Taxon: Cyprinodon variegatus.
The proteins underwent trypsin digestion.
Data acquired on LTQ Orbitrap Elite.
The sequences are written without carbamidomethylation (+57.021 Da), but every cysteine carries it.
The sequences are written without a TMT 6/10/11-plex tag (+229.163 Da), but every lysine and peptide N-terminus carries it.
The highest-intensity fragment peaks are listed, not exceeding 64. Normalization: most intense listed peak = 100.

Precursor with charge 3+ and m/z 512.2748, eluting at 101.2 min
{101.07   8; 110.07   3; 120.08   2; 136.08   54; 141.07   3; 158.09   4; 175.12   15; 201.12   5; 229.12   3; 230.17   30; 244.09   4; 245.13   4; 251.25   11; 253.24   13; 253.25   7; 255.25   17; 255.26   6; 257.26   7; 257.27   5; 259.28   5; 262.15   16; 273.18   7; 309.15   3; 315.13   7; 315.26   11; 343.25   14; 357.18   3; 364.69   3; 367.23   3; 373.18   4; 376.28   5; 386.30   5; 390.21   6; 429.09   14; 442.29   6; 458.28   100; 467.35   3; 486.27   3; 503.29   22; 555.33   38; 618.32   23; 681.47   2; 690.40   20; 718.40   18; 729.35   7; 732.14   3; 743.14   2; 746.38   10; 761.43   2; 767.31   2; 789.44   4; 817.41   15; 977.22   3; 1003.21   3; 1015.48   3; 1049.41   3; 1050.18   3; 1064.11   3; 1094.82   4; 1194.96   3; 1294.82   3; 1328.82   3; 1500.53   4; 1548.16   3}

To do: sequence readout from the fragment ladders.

Precursor (3+) at m/z 512.2748: neutral mass 1533.803 Da.

y ladder, read from the C-terminal end, beginning with water plus a proton (19.018):
y1 175.12: +156.10 = R
y2 262.15: +87.03 = S
y3 390.21: +128.06 = Q
y4 503.29: +113.08 = L/I
y5 618.32: +115.03 = D
y6 746.38: +128.06 = Q
y7 817.41: +71.03 = A
Final y -> MH+: 717.40 = an unread stretch

b ions in order from the N-terminus, measured from a proton (1.007):
b1 343.25: +342.24 = L/I with the terminal +229.16
b2 458.28: +115.03 = D
b3 555.33: +97.05 = P
b4 718.40: +163.07 = Y
b5 789.44: +71.04 = A

The peptide matched here is LDPYAQDLQSR; its mass is calculated as 1533.799 Da. These steps cannot tell L from I.

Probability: 99%
Fragment matches:
101.07 → Imm-Q
136.08 → Imm-Y
158.09 → y1-NH3
175.12 → y1
201.12 → int. DL-CO
229.12 → int. DL
230.17 → whole tag
244.09 → int. QD
245.13 → y2-NH3
262.15 → y2
315.13 → int. AQD
315.26 → a1
343.25 → b1
357.18 → int. QDL
364.69 → y6-H2O++
373.18 → y3-NH3
390.21 → y3
458.28 → b2
486.27 → y4-NH3
503.29 → y4
555.33 → b3
618.32 → y5
690.40 → a4
718.40 → b4
729.35 → y6-NH3
746.38 → y6
789.44 → b5
817.41 → y7